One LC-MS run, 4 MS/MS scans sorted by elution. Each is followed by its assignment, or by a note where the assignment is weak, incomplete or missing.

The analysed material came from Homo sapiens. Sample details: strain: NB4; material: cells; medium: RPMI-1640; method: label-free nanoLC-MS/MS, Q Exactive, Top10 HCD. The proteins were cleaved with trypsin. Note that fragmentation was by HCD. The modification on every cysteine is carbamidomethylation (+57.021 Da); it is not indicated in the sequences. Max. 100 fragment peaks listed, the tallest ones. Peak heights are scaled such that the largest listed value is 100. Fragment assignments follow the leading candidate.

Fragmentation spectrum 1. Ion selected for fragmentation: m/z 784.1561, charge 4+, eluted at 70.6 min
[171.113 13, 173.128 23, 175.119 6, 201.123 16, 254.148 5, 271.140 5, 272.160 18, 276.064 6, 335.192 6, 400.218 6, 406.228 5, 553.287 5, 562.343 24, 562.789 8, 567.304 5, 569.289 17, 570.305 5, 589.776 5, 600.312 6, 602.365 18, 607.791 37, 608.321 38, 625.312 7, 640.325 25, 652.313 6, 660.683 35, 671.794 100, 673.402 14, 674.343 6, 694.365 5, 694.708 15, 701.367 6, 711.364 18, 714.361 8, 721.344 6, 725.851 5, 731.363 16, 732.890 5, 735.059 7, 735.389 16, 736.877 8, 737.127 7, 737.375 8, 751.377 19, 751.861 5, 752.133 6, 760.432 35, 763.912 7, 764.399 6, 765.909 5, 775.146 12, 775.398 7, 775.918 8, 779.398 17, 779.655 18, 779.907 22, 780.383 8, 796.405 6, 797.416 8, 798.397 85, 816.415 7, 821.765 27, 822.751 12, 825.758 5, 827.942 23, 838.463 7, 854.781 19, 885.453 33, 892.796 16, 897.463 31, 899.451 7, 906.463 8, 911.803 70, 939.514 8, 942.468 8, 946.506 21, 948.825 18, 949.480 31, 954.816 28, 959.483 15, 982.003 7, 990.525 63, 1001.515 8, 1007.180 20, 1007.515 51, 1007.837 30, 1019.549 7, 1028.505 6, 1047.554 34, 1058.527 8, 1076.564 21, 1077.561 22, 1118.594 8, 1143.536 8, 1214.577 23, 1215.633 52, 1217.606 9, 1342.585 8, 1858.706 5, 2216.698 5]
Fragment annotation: y27+++ 911.803 | y30+++ isotope 1007.515 | y12++ 608.321 | y8+ 760.432 | y10+ 1047.554 | y24+++ 821.765 | prec-NH3++++ isotope 779.907 | y9+ 946.506 | y30+++ 1007.180 | y25+++ 854.781 | prec-NH3++++ 779.655 | y6+ 602.365 | y14-H2O++ 711.364 | b3+ 272.160 | prec-H2O++++ 779.398 | y26+++ 892.796 | b19++ 959.483 | y7+ 673.402 | b2+ 171.113 | y16++ 797.416 | y11+ 1118.594 | y1+ 175.119 | b4+ 400.218 | GNV internal 271.140 | b3-H2O+ 254.148
Interpretation: IGTQGNVNFGGRPQLPGSHPATWSAGGIISR at M+1, probability 0.75
Observed mass: 3132.595 Da (M+1 peak)

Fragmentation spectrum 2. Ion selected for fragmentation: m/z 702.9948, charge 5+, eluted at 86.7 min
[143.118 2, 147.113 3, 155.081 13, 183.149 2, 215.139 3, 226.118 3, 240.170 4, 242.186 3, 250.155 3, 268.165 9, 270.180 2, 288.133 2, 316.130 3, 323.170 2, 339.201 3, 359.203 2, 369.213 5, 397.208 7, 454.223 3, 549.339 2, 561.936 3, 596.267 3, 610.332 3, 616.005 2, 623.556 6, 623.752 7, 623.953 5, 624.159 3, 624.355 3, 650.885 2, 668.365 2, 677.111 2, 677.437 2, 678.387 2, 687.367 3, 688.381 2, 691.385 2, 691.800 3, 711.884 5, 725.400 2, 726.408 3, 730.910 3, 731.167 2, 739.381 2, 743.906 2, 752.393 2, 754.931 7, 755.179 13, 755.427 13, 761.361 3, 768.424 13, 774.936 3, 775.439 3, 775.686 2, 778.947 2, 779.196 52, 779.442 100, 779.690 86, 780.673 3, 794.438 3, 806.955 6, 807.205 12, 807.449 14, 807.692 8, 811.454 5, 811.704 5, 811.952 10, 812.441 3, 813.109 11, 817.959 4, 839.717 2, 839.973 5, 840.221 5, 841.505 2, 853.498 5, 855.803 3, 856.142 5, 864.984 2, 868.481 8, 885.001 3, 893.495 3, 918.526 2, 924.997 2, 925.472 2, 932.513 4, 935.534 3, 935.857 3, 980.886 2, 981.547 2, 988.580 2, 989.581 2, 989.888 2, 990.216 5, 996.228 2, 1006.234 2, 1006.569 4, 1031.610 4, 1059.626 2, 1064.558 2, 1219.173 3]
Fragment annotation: b14++ isotope 779.442 | b2+ 155.081 | y22+++ 813.109 | b3+ 268.165 | b4+ 397.208 | a4+ 369.213 | y23+++ isotope 856.142 | y27+++ isotope 1006.569 | a3+ 240.170 | b22+++ 812.441 | y23+++ 855.803 | b3-H2O+ 250.155 | y1+ 147.113 | y24+++ 893.495 | y31^5 691.385 | y27+++ 1006.234 | b14++ 778.947
Interpretation: GPLEPPQIIKPWSLSCLRPAPPLRPSAALGYK at M+1, probability 0.90
Observed mass: 3509.938 Da (M+1 peak)

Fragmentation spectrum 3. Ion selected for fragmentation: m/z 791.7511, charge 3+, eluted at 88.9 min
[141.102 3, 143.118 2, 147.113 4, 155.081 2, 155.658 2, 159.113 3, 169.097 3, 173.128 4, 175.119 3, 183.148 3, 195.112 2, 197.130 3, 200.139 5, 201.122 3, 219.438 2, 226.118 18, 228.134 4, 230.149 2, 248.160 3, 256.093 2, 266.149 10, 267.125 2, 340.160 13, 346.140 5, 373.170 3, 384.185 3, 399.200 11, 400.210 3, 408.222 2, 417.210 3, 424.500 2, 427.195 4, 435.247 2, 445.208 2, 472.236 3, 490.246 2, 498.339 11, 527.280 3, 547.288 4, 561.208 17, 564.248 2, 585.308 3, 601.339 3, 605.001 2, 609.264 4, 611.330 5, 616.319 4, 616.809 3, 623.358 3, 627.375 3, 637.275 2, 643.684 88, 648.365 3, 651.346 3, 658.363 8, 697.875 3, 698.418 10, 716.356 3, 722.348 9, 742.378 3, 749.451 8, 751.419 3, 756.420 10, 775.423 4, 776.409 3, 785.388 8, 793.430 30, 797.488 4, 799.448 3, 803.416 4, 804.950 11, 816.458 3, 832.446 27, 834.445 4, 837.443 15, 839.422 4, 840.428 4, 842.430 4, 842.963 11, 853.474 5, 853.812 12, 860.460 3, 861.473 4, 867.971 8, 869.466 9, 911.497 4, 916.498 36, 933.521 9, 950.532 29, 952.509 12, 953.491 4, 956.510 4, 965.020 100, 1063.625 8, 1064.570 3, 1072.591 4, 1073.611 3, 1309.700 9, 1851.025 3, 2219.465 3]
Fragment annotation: y18++ 965.020 | y17++ 916.498 | y15++ 832.446 | y4+ 498.339 | y6+ 698.418 | PPA internal 266.149 | y12+ 1309.700 | y16++ 867.971 | b3+ 346.140 | y18-NH3++ 956.510 | b4-H2O+ 427.195 | y7+ 797.488 | y1+ 175.119 | y5+ 627.375 | a4+ 417.210 | b4+ 445.208
Interpretation: (pyro)-QFSVPPAPTRPSCPAVAEIPLR, probability 0.99
Observed mass: 2372.231 Da

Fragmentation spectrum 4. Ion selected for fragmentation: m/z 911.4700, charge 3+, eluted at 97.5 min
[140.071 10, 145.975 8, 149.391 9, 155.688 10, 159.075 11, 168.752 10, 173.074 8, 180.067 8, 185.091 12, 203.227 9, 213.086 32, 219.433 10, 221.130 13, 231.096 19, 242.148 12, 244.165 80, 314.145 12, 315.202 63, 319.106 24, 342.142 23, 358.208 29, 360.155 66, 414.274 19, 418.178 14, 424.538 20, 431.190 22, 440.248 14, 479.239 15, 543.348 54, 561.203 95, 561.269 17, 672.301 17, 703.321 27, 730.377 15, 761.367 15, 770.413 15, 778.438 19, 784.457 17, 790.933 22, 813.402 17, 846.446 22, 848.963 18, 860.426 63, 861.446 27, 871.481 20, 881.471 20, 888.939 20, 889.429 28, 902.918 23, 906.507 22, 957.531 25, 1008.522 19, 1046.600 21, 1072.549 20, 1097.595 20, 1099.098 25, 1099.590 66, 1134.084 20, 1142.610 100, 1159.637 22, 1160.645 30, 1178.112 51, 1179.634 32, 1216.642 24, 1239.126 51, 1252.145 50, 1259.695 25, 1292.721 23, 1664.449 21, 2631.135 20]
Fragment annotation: y21++ 1142.610 | y2+ 244.165 | b3-H2O+ 360.155 | y3+ 315.202 | y22++ 1178.112 | b2-H2O+ 213.086 | y10+ 1160.645 | y11+ 1259.695 | y20++ 1099.098 | b4-H2O+ 431.190 | y9+ 1046.600 | y21-NH3++ 1134.084 | b2+ 231.096 | y4+ 414.274 | y15++ 848.963 | y7+ 784.457
Interpretation: ETFASTASQLHSNVVNYVQ(deam)QIVAPK, probability 0.60 / ETFASTASQLHSNVVNYVQQ(deam)IVAPK, probability 0.40
Same sequence; the site is what is uncertain.
Observed mass: 2731.388 Da